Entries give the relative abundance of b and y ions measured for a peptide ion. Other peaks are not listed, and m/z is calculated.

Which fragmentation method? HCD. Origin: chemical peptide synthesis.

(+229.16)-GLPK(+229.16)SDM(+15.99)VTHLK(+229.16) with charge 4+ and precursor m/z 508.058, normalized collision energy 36
#1 m/z 826.535 abundance 0.01 ann y5
#2 m/z 727.466 abundance 0.12 ann y4
#3 m/z 702.402 abundance 0.11 ann b9²⁺
#4 m/z 651.878 abundance 0.12 ann b8²⁺
#5 m/z 626.419 abundance 0.29 ann y3
#6 m/z 602.344 abundance 0.23 ann b7²⁺
#7 m/z 551.985 abundance 0.01 ann b11³⁺
#8 m/z 543.985 abundance 0.02 ann y10³⁺
#9 m/z 528.826 abundance 0.67 ann b6²⁺
#10 m/z 514.290 abundance 0.03 ann b10³⁺
#11 m/z 489.360 abundance 1.00 ann y2
#12 m/z 487.289 abundance 0.06 ann y6²⁺
#13 m/z 471.313 abundance 0.04 ann b5²⁺
#14 m/z 427.797 abundance 0.17 ann b4²⁺
#15 m/z 400.276 abundance 0.10 ann b2
#16 m/z 376.276 abundance 0.87 ann y1
#17 m/z 364.237 abundance 0.08 ann y4²⁺
#18 m/z 313.713 abundance 0.27 ann y3²⁺
#19 m/z 287.192 abundance 0.03 ann b1
#20 m/z 245.184 abundance 0.02 ann y2²⁺

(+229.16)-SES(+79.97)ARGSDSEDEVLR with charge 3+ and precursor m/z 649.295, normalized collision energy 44
#1 m/z 1106.496 abundance 0.10 ann y10
#2 m/z 1049.475 abundance 0.02 ann y9
#3 m/z 962.443 abundance 0.04 ann y8
#4 m/z 847.416 abundance 0.24 ann y7
#5 m/z 760.384 abundance 0.04 ann y6
#6 m/z 631.341 abundance 0.13 ann y5
#7 m/z 516.314 abundance 0.30 ann y4
#8 m/z 446.245 abundance 0.10 ann b2
#9 m/z 387.271 abundance 0.17 ann y3
#10 m/z 317.202 abundance 0.09 ann b1
#11 m/z 288.203 abundance 0.11 ann y2
#12 m/z 175.119 abundance 1.00 ann y1

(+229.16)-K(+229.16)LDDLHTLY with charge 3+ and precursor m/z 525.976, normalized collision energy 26
#1 m/z 1043.650 abundance 0.08 ann b5
#2 m/z 930.566 abundance 0.04 ann b4
#3 m/z 697.924 abundance 0.04 ann b8²⁺
#4 m/z 646.356 abundance 0.08 ann y5
#5 m/z 641.382 abundance 0.50 ann b7²⁺
#6 m/z 590.858 abundance 0.96 ann b6²⁺
#7 m/z 522.329 abundance 0.85 ann b5²⁺
#8 m/z 465.787 abundance 1.00 ann b4²⁺
#9 m/z 408.273 abundance 0.10 ann b3²⁺
#10 m/z 396.213 abundance 0.04 ann y3
#11 m/z 295.165 abundance 0.19 ann y2
#12 m/z 182.081 abundance 0.06 ann y1

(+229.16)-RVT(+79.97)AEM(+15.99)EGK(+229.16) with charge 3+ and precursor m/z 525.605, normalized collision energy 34
#1 m/z 909.455 abundance 0.16 ann y6
#2 m/z 838.418 abundance 0.09 ann y5
#3 m/z 709.375 abundance 0.32 ann y4
#4 m/z 600.270 abundance 0.04 ann b8²⁺
#5 m/z 571.759 abundance 0.06 ann b7²⁺
#6 m/z 562.340 abundance 0.72 ann y3
#7 m/z 507.238 abundance 0.27 ann b6²⁺
#8 m/z 433.720 abundance 1.00 ann b5²⁺
#9 m/z 433.297 abundance 0.94 ann y2
#10 m/z 386.271 abundance 0.04 ann b1
#11 m/z 376.276 abundance 0.24 ann y1
#12 m/z 369.199 abundance 0.05 ann b4²⁺
#13 m/z 355.191 abundance 0.13 ann y4²⁺
#14 m/z 333.681 abundance 0.45 ann b3²⁺
#15 m/z 243.174 abundance 0.10 ann b2²⁺
#16 m/z 193.639 abundance 0.16 ann b1²⁺

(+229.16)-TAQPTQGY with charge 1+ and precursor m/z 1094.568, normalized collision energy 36
#1 m/z 913.494 abundance 0.04 ann b7
#2 m/z 856.473 abundance 0.09 ann b6
#3 m/z 728.414 abundance 0.10 ann b5
#4 m/z 627.366 abundance 0.04 ann b4
#5 m/z 565.262 abundance 0.10 ann y5
#6 m/z 530.314 abundance 1.00 ann b3
#7 m/z 468.209 abundance 0.02 ann y4
#8 m/z 402.255 abundance 0.69 ann b2
#9 m/z 367.161 abundance 0.04 ann y3
#10 m/z 331.218 abundance 0.38 ann b1
#11 m/z 182.081 abundance 0.04 ann y1

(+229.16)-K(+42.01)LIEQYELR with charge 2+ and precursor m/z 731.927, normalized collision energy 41
#1 m/z 1063.578 abundance 0.05 ann y8
#2 m/z 1046.608 abundance 0.03 ann b6
#3 m/z 950.494 abundance 0.04 ann y7
#4 m/z 883.545 abundance 0.16 ann b5
#5 m/z 837.410 abundance 0.06 ann y6
#6 m/z 755.486 abundance 0.27 ann b4
#7 m/z 708.367 abundance 0.13 ann y5
#8 m/z 626.444 abundance 0.33 ann b3
#9 m/z 580.309 abundance 0.05 ann y4
#10 m/z 513.360 abundance 0.63 ann b2
#11 m/z 417.246 abundance 0.07 ann y3
#12 m/z 400.276 abundance 1.00 ann b1
#13 m/z 378.247 abundance 0.03 ann b4²⁺
#14 m/z 288.203 abundance 0.89 ann y2
#15 m/z 175.119 abundance 0.95 ann y1

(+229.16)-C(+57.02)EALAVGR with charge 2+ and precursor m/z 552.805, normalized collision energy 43
#1 m/z 873.470 abundance 0.05 ann b6
#2 m/z 774.402 abundance 0.47 ann b5
#3 m/z 715.410 abundance 0.13 ann y7
#4 m/z 703.365 abundance 0.68 ann b4
#5 m/z 590.281 abundance 0.92 ann b3
#6 m/z 586.367 abundance 0.33 ann y6
#7 m/z 519.243 abundance 0.60 ann b2
#8 m/z 515.330 abundance 0.10 ann y5
#9 m/z 402.246 abundance 0.17 ann y4
#10 m/z 390.201 abundance 0.32 ann b1
#11 m/z 331.209 abundance 0.14 ann y3
#12 m/z 232.140 abundance 0.25 ann y2
#13 m/z 175.119 abundance 1.00 ann y1

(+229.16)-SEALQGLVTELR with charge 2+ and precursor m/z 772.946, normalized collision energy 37
#1 m/z 1257.689 abundance 0.05 ann b10
#2 m/z 1228.690 abundance 0.04 ann y11
#3 m/z 1128.646 abundance 0.04 ann b9
#4 m/z 1099.647 abundance 0.13 ann y10
#5 m/z 1028.610 abundance 0.39 ann y9
#6 m/z 1027.599 abundance 0.14 ann b8
#7 m/z 928.530 abundance 0.31 ann b7
#8 m/z 915.526 abundance 0.12 ann y8
#9 m/z 815.446 abundance 0.41 ann b6
#10 m/z 787.467 abundance 0.17 ann y7
#11 m/z 758.425 abundance 0.29 ann b5
#12 m/z 730.446 abundance 0.08 ann y6
#13 m/z 630.366 abundance 0.39 ann b4
#14 m/z 617.362 abundance 0.10 ann y5
#15 m/z 518.293 abundance 0.32 ann y4
#16 m/z 517.282 abundance 0.47 ann b3
#17 m/z 514.809 abundance 0.03 ann y9²⁺
#18 m/z 446.245 abundance 0.45 ann b2
#19 m/z 417.246 abundance 0.07 ann y3
#20 m/z 317.202 abundance 0.26 ann b1
#21 m/z 288.203 abundance 1.00 ann y2
#22 m/z 175.119 abundance 0.69 ann y1

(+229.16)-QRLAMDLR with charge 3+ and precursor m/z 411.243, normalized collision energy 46
#1 m/z 718.392 abundance 0.03 ann y6
#2 m/z 698.451 abundance 0.01 ann b4
#3 m/z 605.308 abundance 0.05 ann y5
#4 m/z 534.270 abundance 0.03 ann y4
#5 m/z 514.330 abundance 0.02 ann b2
#6 m/z 472.763 abundance 0.04 ann b6²⁺
#7 m/z 415.249 abundance 0.02 ann b5²⁺
#8 m/z 403.230 abundance 0.05 ann y3
#9 m/z 358.229 abundance 0.30 ann b1
#10 m/z 349.729 abundance 0.08 ann b4²⁺
#11 m/z 314.211 abundance 0.04 ann b3²⁺
#12 m/z 288.203 abundance 1.00 ann y2
#13 m/z 257.669 abundance 0.19 ann b2²⁺
#14 m/z 175.119 abundance 0.74 ann y1

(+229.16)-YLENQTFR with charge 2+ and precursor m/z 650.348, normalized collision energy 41
#1 m/z 978.509 abundance 0.08 ann b6
#2 m/z 907.463 abundance 0.34 ann y7
#3 m/z 877.462 abundance 0.31 ann b5
#4 m/z 794.379 abundance 0.23 ann y6
#5 m/z 749.403 abundance 0.66 ann b4
#6 m/z 665.337 abundance 0.53 ann y5
#7 m/z 635.360 abundance 0.98 ann b3
#8 m/z 551.294 abundance 0.10 ann y4
#9 m/z 506.318 abundance 0.89 ann b2
#10 m/z 423.235 abundance 0.14 ann y3
#11 m/z 393.234 abundance 0.99 ann b1
#12 m/z 322.187 abundance 0.23 ann y2
#13 m/z 175.119 abundance 1.00 ann y1

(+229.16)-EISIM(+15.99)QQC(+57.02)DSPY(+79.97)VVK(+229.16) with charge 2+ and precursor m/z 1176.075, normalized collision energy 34
#1 m/z 1437.655 abundance 0.03 ann b10
#2 m/z 1350.623 abundance 0.10 ann b9
#3 m/z 1276.585 abundance 0.04 ann y8
#4 m/z 1235.596 abundance 0.01 ann b8
#5 m/z 1116.554 abundance 0.07 ann y7
#6 m/z 1075.566 abundance 0.06 ann b7
#7 m/z 1001.527 abundance 0.53 ann y6
#8 m/z 947.507 abundance 0.08 ann b6
#9 m/z 914.495 abundance 0.40 ann y5
#10 m/z 819.448 abundance 0.12 ann b5
#11 m/z 817.442 abundance 0.03 ann y4
#12 m/z 672.413 abundance 0.39 ann b4
#13 m/z 574.413 abundance 0.15 ann y3
#14 m/z 559.329 abundance 0.45 ann b3
#15 m/z 475.344 abundance 0.38 ann y2
#16 m/z 472.297 abundance 0.42 ann b2
#17 m/z 376.276 abundance 1.00 ann y1
#18 m/z 359.213 abundance 0.46 ann b1

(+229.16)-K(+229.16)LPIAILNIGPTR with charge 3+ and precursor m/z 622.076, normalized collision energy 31
#1 m/z 1277.794 abundance 0.06 ann y12
#2 m/z 1207.854 abundance 0.02 ann b7
#3 m/z 1164.710 abundance 0.59 ann y11
#4 m/z 1067.657 abundance 0.10 ann y10
#5 m/z 954.573 abundance 0.51 ann y9
#6 m/z 910.649 abundance 0.03 ann b4
#7 m/z 883.536 abundance 0.25 ann y8
#8 m/z 845.555 abundance 0.06 ann b12²⁺
#9 m/z 770.452 abundance 0.43 ann y7
#10 m/z 746.505 abundance 0.29 ann b10²⁺
#11 m/z 717.994 abundance 0.25 ann b9²⁺
#12 m/z 700.512 abundance 0.12 ann b2
#13 m/z 661.452 abundance 0.75 ann b8²⁺
#14 m/z 657.368 abundance 0.46 ann y6
#15 m/z 604.431 abundance 0.56 ann b7²⁺
#16 m/z 587.428 abundance 0.08 ann b1
#17 m/z 582.859 abundance 0.06 ann y11²⁺
#18 m/z 547.889 abundance 0.78 ann b6²⁺
#19 m/z 543.325 abundance 0.14 ann y5
#20 m/z 491.347 abundance 0.80 ann b5²⁺
#21 m/z 455.828 abundance 0.72 ann b4²⁺
#22 m/z 430.241 abundance 0.30 ann y4
#23 m/z 399.286 abundance 0.12 ann b3²⁺
#24 m/z 373.219 abundance 0.07 ann y3
#25 m/z 350.760 abundance 1.00 ann b2²⁺
#26 m/z 294.218 abundance 0.26 ann b1²⁺
#27 m/z 175.119 abundance 0.15 ann y1